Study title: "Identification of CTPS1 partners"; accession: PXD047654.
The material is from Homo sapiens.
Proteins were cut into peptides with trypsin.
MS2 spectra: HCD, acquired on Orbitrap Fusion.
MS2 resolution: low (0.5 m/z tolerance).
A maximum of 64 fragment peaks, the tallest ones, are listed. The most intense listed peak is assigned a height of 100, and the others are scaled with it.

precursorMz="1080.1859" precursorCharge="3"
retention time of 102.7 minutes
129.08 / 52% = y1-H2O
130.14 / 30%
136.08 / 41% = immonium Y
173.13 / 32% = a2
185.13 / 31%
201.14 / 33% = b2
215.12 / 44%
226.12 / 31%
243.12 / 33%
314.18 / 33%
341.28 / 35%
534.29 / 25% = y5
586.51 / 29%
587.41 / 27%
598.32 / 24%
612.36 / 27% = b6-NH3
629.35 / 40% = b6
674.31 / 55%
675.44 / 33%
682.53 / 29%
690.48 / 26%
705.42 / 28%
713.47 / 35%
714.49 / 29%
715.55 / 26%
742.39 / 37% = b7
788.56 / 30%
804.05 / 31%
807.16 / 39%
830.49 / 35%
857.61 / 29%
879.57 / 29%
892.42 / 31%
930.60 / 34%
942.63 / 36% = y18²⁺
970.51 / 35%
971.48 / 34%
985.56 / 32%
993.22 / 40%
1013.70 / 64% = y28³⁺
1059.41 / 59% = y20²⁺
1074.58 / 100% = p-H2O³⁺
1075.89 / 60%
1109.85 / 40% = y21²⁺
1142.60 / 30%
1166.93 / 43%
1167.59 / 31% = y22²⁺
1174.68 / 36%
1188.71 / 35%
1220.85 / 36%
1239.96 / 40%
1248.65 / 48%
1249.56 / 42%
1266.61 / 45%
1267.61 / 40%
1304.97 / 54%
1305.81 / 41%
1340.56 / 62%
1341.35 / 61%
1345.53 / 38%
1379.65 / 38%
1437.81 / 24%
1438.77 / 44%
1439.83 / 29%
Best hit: SIDNKALYDTFSAFGNILSCKVVCDENGSK [probable, 90%]
Elemental formula: C140H220N36O48S2; Mass error: +1.1 ppm; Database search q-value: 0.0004; Neutral mass: 3237.536 Da